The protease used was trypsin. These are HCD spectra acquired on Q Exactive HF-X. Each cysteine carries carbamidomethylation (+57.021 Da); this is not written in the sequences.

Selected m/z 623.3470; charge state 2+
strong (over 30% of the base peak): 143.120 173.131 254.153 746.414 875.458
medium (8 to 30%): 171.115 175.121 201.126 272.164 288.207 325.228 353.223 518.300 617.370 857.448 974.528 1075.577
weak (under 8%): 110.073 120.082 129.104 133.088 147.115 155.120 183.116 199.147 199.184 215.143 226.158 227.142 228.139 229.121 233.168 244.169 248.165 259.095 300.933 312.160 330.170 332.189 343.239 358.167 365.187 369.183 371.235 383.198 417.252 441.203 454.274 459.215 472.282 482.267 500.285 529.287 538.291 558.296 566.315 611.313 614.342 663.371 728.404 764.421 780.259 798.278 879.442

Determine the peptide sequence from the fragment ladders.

With m/z 623.3470 and charge 2+, the precursor has a neutral mass of 1244.679 Da.

y series (read from the C-terminus; start 19.018, water plus a proton):
y1 175.121: +156.103 = R
y2 288.207: +113.086 = L/I
y3 417.252: +129.045 = E
y4 518.300: +101.048 = T
y5 617.370: +99.070 = V
y6 746.414: +129.044 = E
y7 875.458: +129.044 = E
y8 974.528: +99.070 = V
y9 1075.577: +101.049 = T
Intact peptide (MH+) less the final y ion: 170.11 = a gap consistent with A + V, or G + L/I

b series, N-terminal residue first, counted from a proton (1.007):
b2 171.115: +170.108 = a gap consistent with A + V, or G + L/I
b3 272.164: +101.049 = T
b4 371.235: +99.071 = V

The steps fix [170.108]TVEEVTELR, where a mass stands for residues that they leave open. Each L may be isoleucine.

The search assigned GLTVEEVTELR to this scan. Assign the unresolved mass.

- GL: calculated 170.106, observed 170.108
The whole peptide comes to 1244.661 Da, against 1244.679 measured.

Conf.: 0.99
Fragment matches: a2+ (143.12) | b2+ (171.12) | internal-TV-CO (173.13) | y1+ (175.12) | internal-TV-H2O (183.12) | internal-TV (201.13) | internal-LT (215.14) | internal-VE (229.12) | a3+ (244.17) | b3-H2O+ (254.15) | internal-EE (259.10) | b3+ (272.16) | y2+ (288.21) | internal-TVE-H2O (312.16) | internal-TVE (330.17) | a4+ (343.24) | b4-H2O+ (353.22) | internal-VEE (358.17) | b4+ (371.24) | y3+ (417.25) | internal-TVEE (459.22) | b5-H2O+ (482.27) | y4-H2O+ (500.29) | y4+ (518.30) | y9-H2O++ (529.29) | y9++ (538.29) | b6-H2O+ (611.31) | precursor-H2O++ (614.34) | y5+ (617.37) | y6-H2O+ (728.40) | y6+ (746.41) | y7-H2O+ (857.45) | y7+ (875.46) | y8+ (974.53) | y9+ (1075.58)